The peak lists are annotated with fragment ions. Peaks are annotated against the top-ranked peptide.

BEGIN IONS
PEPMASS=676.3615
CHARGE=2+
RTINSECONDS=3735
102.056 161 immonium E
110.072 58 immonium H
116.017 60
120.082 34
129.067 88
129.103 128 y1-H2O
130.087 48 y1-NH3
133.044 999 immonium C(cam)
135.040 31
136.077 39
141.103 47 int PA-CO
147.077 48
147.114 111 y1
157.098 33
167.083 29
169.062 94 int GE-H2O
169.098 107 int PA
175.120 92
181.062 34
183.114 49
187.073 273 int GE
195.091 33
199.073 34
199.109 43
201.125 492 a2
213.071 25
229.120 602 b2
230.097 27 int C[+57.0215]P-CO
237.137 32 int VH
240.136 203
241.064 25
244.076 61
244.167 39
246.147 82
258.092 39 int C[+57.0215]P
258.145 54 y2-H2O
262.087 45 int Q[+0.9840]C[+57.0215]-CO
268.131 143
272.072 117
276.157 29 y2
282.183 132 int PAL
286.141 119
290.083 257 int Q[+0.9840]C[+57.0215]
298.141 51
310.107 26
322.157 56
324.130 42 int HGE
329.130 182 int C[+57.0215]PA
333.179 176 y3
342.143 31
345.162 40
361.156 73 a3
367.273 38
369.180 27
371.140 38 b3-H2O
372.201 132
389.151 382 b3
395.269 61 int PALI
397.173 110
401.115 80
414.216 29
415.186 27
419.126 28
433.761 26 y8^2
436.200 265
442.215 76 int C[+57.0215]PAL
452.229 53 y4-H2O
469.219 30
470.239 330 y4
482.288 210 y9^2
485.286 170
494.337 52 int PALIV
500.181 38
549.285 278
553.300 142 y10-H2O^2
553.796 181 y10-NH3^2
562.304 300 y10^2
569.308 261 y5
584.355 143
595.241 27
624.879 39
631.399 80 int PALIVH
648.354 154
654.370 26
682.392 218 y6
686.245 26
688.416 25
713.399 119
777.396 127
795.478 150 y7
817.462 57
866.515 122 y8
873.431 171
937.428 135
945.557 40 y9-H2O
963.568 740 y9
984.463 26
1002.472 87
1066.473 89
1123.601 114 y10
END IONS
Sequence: VQ[+0.9840]C[+57.0215]PALIVHGEK
Probability correct: 0.99
Monoisotopic mass: 1350.6966 Da; Protein: Serine hydrolase BPHL (BPHL, Q86WA6); Species: Homo sapiens; Neutral mass: 1350.708 Da

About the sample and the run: The sample originates from Homo sapiens. Experimental condition: method: Q Exactive, LC-MS/MS. Cleavage enzyme: trypsin. Fragmentation = HCD.